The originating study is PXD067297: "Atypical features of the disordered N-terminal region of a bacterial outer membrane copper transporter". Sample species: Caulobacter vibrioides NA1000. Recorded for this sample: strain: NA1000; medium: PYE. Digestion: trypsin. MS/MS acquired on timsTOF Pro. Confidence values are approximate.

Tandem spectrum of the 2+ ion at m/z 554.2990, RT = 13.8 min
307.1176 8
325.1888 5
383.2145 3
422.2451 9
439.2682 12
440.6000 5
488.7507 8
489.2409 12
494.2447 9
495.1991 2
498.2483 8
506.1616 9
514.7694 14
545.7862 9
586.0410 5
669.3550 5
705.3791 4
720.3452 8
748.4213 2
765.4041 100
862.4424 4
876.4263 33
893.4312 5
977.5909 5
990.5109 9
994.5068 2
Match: LTQPIGDHAR (high)
Monoisotopic mass: 1106.5833 Da
Mass error: +0.2 ppm
Explained intensity: 65%
Source protein: Cyanophycinase (CCNA_00613, A0A0H3C454)
Precursor neutral mass: 1106.583 Da
Fragment annotation:
* 765.4041 = y7
* 876.4263 = y8-NH3
* 489.2409 = y9-NH3^2+
* 422.2451 = b4-H2O
* 545.7862 = precursor-NH3^2+
* 488.7507 = y9-H2O^2+
* 498.2483 = y4
* 325.1888 = b3-H2O
* 862.4424 = b8
* 383.2145 = y3
* 994.5068 = y9